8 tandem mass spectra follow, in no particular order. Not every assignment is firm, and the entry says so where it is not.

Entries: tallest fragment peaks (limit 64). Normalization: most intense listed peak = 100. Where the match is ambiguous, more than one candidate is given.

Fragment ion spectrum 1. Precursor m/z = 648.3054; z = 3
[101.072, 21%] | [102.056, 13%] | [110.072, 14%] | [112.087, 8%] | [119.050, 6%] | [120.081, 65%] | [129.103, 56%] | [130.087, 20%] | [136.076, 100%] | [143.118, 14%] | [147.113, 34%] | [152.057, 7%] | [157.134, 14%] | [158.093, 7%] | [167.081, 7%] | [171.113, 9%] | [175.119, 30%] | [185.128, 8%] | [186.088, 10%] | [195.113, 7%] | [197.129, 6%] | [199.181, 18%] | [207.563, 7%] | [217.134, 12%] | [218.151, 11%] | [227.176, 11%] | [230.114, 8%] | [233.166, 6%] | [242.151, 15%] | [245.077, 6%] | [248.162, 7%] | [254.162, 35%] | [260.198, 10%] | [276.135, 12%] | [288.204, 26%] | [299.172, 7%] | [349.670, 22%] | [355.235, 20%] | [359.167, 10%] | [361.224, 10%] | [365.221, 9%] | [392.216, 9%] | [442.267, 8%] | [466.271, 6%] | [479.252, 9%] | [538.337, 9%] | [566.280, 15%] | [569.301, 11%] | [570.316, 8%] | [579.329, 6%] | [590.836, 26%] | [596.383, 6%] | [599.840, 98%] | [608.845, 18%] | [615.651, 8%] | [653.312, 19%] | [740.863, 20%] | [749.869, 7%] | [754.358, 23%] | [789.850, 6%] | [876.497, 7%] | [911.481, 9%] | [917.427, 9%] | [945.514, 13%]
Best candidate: SRDNRS(ph)PASLAEVDFAK (likely, 80%) or S(ph)RDNRSPASLAEVDFAK (unlikely, 5%)
From protein: UBA/TS-N domain-containing protein (NCU03622, Q1K7R1)
Explained peaks for the leading candidate: 147.113 [y1]; 218.151 [y2]; 365.221 [y3]; 359.167 [b3]; 789.850 [b14++]; 129.103 [y1-H2O]; 130.087 [y1-NH3]; 349.670 [b6-H3PO4++]; 569.301 [b11-H3PO4++]; 740.863 [b14-H3PO4++]; 615.651 [parent-H3PO4+++]; 102.056 [immonium E]; 112.087 [immonium R-NH3]; 120.081 [immonium F]

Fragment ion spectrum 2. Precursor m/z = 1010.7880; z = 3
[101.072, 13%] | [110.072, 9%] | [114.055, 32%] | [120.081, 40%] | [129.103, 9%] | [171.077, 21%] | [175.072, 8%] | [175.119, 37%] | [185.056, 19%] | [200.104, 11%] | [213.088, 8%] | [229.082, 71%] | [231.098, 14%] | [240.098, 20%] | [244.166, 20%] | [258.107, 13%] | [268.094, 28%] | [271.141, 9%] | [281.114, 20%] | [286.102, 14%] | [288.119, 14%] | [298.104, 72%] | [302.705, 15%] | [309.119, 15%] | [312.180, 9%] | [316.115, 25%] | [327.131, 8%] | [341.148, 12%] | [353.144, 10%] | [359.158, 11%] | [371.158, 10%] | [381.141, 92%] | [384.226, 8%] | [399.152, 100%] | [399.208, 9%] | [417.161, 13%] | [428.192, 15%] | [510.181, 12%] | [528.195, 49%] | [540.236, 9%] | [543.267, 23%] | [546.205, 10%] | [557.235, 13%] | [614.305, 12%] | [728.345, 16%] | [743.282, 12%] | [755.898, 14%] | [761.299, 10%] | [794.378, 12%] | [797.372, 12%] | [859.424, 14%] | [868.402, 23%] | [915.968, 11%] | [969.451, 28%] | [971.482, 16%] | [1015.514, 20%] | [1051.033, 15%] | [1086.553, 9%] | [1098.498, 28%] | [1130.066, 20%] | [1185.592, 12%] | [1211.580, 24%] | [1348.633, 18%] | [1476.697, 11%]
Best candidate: (ac)-ADSTEQSAAAQLLQQHLETAS(ph)NAGSSHR (confident, 98%)
Modified residues: acetylation on the N-terminus and phosphorylation on S21 | Matched intensity: 68% | Backbone bonds with an ion: 12 of 27 | From protein: RNA binding effector protein Scp160 (NCU03897, V5IM50)
Explained peaks: 175.119 [y1]; 312.180 [y2]; 399.208 [y3]; 543.267 [y5]; 614.305 [y6]; 728.345 [y7]; 114.055 [b1]; 229.082 [b2]; 316.115 [b3]; 417.161 [b4]; 546.205 [b5]; 761.299 [b7]; 797.372 [y8-H3PO4]; 868.402 [y9-H3PO4]; 969.451 [y10-H3PO4]; 1098.498 [y11-H3PO4]; 1211.580 [y12-H3PO4]; 1348.633 [y13-H3PO4]; 1476.697 [y14-H3PO4]; 859.424 [y16-H3PO4++]; 915.968 [y17-H3PO4++]; 1015.514 [y19-H3PO4++]; 1051.033 [y20-H3PO4++]; 1086.553 [y21-H3PO4++]; 1130.066 [y22-H3PO4++]; 298.104 [b3-H2O]; 399.152 [b4-H2O]; 528.195 [b5-H2O]; 743.282 [b7-H2O]; 288.119 [a3]; 175.072 [SS internal]; 200.104 [AQ internal]; 213.088 [TE-H2O internal]; 231.098 [TE internal]; 240.098 [EQ-H2O internal]; 258.107 [EQ internal]; 271.141 [AAQ internal]; 341.148 [TEQ-H2O internal]; 359.158 [TEQ internal]; 384.226 [AAQL internal]; 101.072 [immonium Q]; 110.072 [immonium H]

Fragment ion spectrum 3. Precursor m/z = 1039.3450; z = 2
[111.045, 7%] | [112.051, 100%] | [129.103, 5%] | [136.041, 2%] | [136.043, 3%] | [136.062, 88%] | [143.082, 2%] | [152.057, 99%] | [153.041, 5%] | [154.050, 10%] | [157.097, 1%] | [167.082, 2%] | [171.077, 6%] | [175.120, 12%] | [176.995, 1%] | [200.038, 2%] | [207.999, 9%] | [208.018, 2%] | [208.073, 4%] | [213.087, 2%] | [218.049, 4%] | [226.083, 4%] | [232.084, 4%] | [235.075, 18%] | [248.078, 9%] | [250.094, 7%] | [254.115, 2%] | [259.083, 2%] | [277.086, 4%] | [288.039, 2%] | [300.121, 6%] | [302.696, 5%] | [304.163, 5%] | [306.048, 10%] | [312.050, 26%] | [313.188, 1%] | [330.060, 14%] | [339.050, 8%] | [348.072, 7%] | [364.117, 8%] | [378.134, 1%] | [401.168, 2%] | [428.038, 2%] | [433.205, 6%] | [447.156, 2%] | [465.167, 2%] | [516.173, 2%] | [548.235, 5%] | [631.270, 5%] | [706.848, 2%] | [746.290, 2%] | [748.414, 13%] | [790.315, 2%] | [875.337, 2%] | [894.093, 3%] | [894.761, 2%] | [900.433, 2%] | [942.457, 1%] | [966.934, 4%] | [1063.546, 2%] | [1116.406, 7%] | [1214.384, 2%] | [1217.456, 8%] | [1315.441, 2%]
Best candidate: SM(ox)ETSLTGS(ph)DEDT(ph)DEER (possible, 45%) or SM(ox)ETSLT(ph)GSDEDT(ph)DEER (unlikely, 25%) or SM(ox)ETS(ph)LTGSDEDT(ph)DEER (unlikely, 15%)
From protein: CBM21 domain-containing protein (NCU08779, U9W3Q8)
Explained peaks for the leading candidate: 175.120 [y1]; 304.163 [y2]; 433.205 [y3]; 548.235 [y4]; 235.075 [b2]; 364.117 [b3]; 465.167 [b4]; 631.270 [y5-H3PO4]; 746.290 [y6-H3PO4]; 875.337 [y7-H3PO4]; 1214.384 [y10-H3PO4]; 1315.441 [y11-H3PO4]; 171.077 [b2-CH4SO]; 300.121 [b3-CH4SO]; 401.168 [b4-CH4SO]; 447.156 [b4-H2O]

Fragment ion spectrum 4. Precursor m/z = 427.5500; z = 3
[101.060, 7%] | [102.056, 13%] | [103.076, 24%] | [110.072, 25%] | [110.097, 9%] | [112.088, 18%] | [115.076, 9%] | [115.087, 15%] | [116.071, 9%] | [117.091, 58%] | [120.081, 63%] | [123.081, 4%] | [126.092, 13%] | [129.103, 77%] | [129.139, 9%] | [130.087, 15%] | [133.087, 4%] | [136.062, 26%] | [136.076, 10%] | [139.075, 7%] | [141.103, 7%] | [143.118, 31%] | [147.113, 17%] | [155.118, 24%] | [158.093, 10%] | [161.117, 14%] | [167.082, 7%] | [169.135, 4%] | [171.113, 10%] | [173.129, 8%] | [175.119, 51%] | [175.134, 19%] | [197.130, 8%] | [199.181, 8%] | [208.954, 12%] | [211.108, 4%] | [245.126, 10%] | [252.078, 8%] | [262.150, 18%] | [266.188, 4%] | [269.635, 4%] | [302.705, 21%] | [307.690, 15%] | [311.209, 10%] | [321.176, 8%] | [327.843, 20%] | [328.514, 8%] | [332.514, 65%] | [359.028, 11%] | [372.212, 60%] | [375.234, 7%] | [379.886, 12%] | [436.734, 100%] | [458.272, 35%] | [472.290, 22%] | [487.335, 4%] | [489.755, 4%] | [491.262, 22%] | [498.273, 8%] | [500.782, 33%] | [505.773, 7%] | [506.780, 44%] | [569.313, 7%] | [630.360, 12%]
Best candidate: S(ph)LKEERPVSR (confident, 99%)
Modified residues: phosphorylation on S1 | Matched intensity: 30% | Backbone bonds with an ion: 7 of 9 | From protein: Serine/threonine-protein kinase apg-1 (apg-1, Q7RX99)
Explained peaks: 175.119 [y1]; 262.150 [y2]; 458.272 [y4]; 307.690 [y5++]; 372.212 [y6++]; 436.734 [y7++]; 500.782 [y8++]; 158.093 [y1-NH3]; 245.126 [y2-NH3]; 311.209 [b3-H3PO4]; 102.056 [immonium E]; 112.088 [immonium R-NH3]

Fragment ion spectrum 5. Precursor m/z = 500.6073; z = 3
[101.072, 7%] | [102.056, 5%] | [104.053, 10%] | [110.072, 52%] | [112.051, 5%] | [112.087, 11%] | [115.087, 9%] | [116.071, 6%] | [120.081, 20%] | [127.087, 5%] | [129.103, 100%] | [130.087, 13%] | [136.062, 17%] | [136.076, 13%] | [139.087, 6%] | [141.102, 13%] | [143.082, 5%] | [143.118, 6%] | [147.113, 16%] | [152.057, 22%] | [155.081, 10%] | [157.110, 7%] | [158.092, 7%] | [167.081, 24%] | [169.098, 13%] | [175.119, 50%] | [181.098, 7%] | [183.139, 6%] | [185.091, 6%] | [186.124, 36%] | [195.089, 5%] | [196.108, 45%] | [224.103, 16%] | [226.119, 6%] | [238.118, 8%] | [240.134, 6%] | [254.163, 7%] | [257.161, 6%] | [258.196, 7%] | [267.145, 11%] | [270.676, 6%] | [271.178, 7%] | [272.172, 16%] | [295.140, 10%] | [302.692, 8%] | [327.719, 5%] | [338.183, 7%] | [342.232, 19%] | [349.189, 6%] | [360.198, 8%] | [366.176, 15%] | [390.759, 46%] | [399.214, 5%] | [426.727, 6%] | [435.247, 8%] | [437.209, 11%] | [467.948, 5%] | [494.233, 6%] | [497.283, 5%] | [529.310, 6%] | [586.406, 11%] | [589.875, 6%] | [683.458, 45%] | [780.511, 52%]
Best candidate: GS(ph)PAAAGKPPGLLKR (confident, 99%)
Modified residues: phosphorylation on S2 | Matched intensity: 35% | Backbone bonds with an ion: 5 of 14 | From protein: PhoD-like phosphatase domain-containing protein (NCU03220, V5IQP6)
Explained peaks: 175.119 [y1]; 586.406 [y5]; 683.458 [y6]; 342.232 [y6++]; 780.511 [y7]; 390.759 [y7++]; 589.875 [y12++]; 157.110 [y1-H2O]; 158.092 [y1-NH3]; 224.103 [b3-H3PO4]; 295.140 [b4-H3PO4]; 366.176 [b5-H3PO4]; 494.233 [b7-H3PO4]; 360.198 [b9-H3PO4++]; 467.948 [parent-H3PO4+++]; 240.134 [PAA internal]; 257.161 [AGK internal]; 112.087 [immonium R-NH3]

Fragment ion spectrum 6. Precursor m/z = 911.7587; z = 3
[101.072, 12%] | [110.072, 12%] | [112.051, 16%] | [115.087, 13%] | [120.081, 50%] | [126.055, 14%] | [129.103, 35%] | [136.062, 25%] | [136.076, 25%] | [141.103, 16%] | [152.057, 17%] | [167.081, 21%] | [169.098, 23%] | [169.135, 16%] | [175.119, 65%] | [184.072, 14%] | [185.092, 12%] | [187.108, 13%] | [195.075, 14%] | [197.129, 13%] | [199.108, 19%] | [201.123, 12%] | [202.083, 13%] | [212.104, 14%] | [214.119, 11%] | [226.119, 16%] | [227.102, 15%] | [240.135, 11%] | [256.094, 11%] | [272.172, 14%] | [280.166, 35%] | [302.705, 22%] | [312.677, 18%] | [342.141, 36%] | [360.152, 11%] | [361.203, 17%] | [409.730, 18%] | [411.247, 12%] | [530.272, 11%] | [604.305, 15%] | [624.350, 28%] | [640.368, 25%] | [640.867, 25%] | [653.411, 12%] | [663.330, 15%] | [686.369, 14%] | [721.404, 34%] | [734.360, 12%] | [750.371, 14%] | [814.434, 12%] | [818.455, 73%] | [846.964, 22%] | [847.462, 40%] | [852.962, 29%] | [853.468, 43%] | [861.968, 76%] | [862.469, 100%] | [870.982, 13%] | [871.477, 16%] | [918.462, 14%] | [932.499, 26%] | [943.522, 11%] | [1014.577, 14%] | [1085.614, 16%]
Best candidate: DSASSFTAPSPPTAAS(ph)FVNPPPPSPAR (unlikely, 15%) or DSASSFTAPS(ph)PPTAASFVNPPPPSPAR (unlikely, 10%) or DSAS(ph)SFTAPSPPTAASFVNPPPPSPAR (unlikely, 10%) or DSASS(ph)FTAPSPPTAASFVNPPPPSPAR (unlikely, 10%)
Explained peaks for the leading candidate: 175.119 [y1]; 624.350 [y6]; 312.677 [y6++]; 721.404 [y7]; 361.203 [y7++]; 818.455 [y8]; 409.730 [y8++]; 932.499 [y9]; 256.094 [b3-H2O]; 120.081 [immonium F]

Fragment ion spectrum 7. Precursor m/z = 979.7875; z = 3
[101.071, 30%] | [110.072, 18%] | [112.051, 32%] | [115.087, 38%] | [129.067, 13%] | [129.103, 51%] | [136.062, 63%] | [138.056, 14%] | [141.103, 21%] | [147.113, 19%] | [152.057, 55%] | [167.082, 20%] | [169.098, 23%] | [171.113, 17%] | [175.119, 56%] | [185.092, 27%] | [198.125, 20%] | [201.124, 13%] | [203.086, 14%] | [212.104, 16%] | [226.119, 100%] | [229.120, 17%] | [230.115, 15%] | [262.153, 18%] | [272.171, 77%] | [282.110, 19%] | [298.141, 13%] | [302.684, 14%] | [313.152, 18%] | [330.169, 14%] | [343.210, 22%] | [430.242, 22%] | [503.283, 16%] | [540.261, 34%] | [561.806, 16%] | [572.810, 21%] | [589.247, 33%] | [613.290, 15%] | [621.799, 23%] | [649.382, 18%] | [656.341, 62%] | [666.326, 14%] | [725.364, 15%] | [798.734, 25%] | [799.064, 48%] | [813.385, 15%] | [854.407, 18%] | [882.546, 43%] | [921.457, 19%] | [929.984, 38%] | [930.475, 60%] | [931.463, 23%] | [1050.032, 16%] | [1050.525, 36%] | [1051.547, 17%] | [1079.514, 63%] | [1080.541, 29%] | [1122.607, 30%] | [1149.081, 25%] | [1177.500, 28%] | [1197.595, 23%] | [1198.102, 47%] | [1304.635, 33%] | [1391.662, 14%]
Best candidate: QRAPT(ph)ITIDTTAVSPQPQES(ph)PESAPR (unlikely, 30%) or QRAPTIT(ph)IDTTAVSPQPQES(ph)PESAPR (unlikely, 25%) or QRAPTITIDTTAVS(ph)PQPQES(ph)PESAPR (unlikely, 10%) or QRAPTITIDTT(ph)AVSPQPQES(ph)PESAPR (unlikely, 10%)
Explained peaks for the leading candidate: 175.119 [y1]; 272.171 [y2]; 343.210 [y3]; 430.242 [y4]; 656.341 [y6]; 1177.500 [y10]; 589.247 [y10++]; 725.364 [y7-H3PO4]; 854.407 [y8-H3PO4]; 1079.514 [y10-H3PO4]; 540.261 [y10-H3PO4++]; 1304.635 [y12-H3PO4]; 1391.662 [y13-H3PO4]; 649.382 [b6-H3PO4]; 666.326 [b12-H2O++]; 101.071 [a1]; 313.152 [SPQ internal]; 330.169 [TID internal]

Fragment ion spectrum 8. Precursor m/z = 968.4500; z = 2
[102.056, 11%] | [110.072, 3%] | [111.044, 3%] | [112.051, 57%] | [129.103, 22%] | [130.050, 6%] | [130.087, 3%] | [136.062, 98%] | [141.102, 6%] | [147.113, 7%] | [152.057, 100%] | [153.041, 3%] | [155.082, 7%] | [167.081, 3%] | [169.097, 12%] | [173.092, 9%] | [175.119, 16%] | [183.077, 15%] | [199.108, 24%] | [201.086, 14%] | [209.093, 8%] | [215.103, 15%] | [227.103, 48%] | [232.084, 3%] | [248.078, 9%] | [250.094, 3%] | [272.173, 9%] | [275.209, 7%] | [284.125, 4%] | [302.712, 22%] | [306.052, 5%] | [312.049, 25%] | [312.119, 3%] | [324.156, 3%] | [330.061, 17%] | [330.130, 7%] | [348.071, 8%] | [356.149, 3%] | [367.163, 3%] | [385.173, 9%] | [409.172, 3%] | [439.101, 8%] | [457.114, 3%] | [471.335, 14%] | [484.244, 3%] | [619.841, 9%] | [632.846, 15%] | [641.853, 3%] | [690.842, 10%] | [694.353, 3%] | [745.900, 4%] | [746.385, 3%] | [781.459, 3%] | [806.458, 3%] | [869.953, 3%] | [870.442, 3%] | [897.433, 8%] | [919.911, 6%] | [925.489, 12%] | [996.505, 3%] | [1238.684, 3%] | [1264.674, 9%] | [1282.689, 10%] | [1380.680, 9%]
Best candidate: EAEPEPASEVASTS(ph)PVKK (likely, 65%) or EAEPEPASEVAS(ph)TSPVKK (unlikely, 15%) or EAEPEPASEVAST(ph)SPVKK (unlikely, 10%)
From protein: CCHC-type domain-containing protein (NCU04617, V5IL18)
Explained peaks for the leading candidate: 147.113 [y1]; 275.209 [y2]; 471.335 [y4]; 897.433 [y8]; 996.505 [y9]; 1380.680 [y13]; 690.842 [y13++]; 201.086 [b2]; 330.130 [b3]; 129.103 [y1-H2O]; 130.087 [y1-NH3]; 1282.689 [y13-H3PO4]; 641.853 [y13-H3PO4++]; 183.077 [b2-H2O]; 312.119 [b3-H2O]; 409.172 [b4-H2O]; 102.056 [a1]; 173.092 [a2]

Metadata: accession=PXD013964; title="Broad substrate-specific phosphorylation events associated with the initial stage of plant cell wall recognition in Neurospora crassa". The biological source of the sample is Neurospora crassa. Digestion enzyme: trypsin. Acquisition instrument: Q Exactive.